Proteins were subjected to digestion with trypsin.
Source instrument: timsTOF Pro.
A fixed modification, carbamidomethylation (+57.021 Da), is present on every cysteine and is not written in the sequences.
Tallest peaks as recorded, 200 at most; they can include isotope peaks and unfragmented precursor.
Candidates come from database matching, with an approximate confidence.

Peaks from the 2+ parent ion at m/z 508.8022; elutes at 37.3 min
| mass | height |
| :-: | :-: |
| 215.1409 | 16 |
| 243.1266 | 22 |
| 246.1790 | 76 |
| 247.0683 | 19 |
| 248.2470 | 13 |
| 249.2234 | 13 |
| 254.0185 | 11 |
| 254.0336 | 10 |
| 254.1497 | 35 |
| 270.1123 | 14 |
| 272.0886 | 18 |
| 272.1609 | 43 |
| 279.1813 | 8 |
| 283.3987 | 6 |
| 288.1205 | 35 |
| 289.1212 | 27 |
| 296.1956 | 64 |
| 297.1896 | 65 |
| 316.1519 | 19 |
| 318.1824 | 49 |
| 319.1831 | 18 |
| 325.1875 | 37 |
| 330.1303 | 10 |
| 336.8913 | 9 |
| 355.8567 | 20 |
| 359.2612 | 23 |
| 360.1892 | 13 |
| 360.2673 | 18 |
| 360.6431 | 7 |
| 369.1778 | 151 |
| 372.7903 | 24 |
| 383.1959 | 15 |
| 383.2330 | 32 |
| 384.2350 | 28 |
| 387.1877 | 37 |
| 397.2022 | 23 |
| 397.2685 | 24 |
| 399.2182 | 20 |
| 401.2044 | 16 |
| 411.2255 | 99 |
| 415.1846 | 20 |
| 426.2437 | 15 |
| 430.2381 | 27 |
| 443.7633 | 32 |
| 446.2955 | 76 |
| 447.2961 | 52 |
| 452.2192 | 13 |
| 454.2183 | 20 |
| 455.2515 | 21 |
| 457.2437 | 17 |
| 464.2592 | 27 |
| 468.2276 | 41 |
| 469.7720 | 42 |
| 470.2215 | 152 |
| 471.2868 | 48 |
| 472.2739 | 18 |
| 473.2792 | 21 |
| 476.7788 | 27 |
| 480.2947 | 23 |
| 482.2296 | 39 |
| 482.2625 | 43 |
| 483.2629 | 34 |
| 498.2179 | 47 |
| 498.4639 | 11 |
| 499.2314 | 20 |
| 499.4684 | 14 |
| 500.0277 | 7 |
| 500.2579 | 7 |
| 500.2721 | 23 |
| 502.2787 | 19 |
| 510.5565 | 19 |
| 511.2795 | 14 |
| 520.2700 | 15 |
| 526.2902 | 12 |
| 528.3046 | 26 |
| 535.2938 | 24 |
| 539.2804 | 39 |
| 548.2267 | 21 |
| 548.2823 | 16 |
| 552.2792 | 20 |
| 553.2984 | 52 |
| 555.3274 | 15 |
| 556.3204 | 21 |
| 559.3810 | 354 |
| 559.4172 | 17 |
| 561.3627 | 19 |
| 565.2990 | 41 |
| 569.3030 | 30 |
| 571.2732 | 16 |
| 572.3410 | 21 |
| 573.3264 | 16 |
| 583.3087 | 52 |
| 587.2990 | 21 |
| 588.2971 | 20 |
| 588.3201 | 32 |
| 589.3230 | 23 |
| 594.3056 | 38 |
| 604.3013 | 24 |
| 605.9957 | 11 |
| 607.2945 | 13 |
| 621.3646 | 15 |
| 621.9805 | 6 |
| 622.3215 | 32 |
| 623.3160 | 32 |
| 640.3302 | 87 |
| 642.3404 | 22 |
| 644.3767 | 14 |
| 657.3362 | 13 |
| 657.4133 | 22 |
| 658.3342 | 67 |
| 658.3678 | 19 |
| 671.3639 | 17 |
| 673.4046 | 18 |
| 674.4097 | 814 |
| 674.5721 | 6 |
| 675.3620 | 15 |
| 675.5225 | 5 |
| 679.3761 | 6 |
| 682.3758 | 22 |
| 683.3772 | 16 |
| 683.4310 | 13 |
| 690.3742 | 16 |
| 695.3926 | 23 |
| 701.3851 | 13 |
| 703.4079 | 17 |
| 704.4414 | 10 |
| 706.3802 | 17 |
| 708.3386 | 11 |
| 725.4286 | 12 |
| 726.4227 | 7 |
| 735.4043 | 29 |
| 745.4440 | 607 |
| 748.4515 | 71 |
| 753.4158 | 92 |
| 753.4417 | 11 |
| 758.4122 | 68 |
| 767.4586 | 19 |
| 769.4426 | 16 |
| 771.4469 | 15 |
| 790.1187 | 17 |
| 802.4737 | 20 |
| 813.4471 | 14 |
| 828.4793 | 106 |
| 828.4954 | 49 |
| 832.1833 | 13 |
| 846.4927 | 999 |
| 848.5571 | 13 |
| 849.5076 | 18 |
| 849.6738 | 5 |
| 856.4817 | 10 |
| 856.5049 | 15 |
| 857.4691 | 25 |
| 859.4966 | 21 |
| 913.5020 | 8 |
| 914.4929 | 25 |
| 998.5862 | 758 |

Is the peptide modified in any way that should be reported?
None.

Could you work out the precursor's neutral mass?
In daltons, 1015.590, from (m/z − 1.00728) × 2.

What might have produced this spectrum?
GLTADLSIVK, 0.99

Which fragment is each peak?
y(8): 846.4927
y(6): 674.4097
y(7): 745.4440
y(5): 559.3810
y(8)-H2O: 828.4793
b(8)-H2O: 753.4158
b(7)-H2O: 640.3302
y(2): 246.1790
y(4): 446.2955
b(7): 658.3342
b(6)-H2O: 553.2984
y(9)-H2O++: 471.2868
b(3): 272.1609
b(4)-H2O: 325.1875
int ADLS: 387.1877
b(3)-H2O: 254.1497
int TAD: 288.1205
y(3): 359.2612
y(9)++: 480.2947
int DLS: 316.1519
int LTAD: 401.2044
int LT: 215.1409

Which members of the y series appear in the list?
y2, y3, y4, y5, y6, y7, y8 and y9.

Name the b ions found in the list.
b3 and b7.